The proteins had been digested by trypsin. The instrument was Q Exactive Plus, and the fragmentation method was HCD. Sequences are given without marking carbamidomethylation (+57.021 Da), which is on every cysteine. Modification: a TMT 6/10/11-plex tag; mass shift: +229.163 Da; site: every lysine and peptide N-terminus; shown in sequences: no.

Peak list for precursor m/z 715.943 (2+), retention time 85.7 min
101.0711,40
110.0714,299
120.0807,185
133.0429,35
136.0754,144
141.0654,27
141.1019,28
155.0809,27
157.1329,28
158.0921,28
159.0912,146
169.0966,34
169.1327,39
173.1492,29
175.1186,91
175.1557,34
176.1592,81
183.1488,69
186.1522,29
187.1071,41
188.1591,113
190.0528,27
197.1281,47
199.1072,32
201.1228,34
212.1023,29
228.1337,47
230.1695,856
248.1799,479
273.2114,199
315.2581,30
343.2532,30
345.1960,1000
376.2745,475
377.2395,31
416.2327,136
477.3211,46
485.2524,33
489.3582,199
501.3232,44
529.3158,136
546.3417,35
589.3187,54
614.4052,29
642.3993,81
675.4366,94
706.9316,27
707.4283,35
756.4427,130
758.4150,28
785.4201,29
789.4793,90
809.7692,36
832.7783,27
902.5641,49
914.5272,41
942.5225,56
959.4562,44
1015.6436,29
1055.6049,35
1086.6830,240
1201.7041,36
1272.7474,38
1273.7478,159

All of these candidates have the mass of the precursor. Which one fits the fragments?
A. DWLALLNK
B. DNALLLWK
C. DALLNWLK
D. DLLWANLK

Answer: C

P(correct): 0.99
Peak identities: b1 (345.1960), tag ion (230.1695), y1 (376.2745), y7 (1086.6830), y2 (489.3582), immonium W (159.0912), b3 (529.3158), b2 (416.2327), b5 (756.4427), y3 (675.4366), y4 (789.4793), b4 (642.3993), b6 (942.5225), y5 (902.5641), internal LN (228.1337), a3 (501.3232), a6 (914.5272), parent-NH3++ (707.4283), b7 (1055.6049), y6 (1015.6436), a4 (614.4052), parent-H2O++ (706.9316)